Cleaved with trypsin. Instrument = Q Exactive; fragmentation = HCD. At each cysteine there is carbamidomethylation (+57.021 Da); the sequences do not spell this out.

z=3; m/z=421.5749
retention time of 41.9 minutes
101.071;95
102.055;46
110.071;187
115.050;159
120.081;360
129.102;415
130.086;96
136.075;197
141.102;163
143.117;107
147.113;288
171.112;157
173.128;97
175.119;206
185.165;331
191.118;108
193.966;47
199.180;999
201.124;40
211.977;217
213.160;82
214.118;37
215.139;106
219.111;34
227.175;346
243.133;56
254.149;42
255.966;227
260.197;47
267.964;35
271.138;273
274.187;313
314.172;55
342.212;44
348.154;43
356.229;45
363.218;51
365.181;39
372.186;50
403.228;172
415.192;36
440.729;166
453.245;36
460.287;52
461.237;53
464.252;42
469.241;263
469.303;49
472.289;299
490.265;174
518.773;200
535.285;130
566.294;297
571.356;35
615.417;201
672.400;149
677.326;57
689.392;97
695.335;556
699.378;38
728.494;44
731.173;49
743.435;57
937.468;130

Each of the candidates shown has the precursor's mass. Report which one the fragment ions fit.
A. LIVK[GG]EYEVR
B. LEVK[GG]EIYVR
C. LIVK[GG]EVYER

LIVK[GG]EYEVR, choice A.

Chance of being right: 99%
Assigned peaks: {"175.12": "y1 +R", "274.19": "y2 +V", "403.23": "y3 +E", "566.29": "y4 +Y", "695.34": "y5 +E", "937.47": "y6 +K[GG]", "469.24": "y6 2+", "518.77": "y7 2+ +V", "227.18": "b2 +LI", "677.33": "y5-H2O", "199.18": "a2", "102.06": "immonium E", "136.08": "immonium Y"}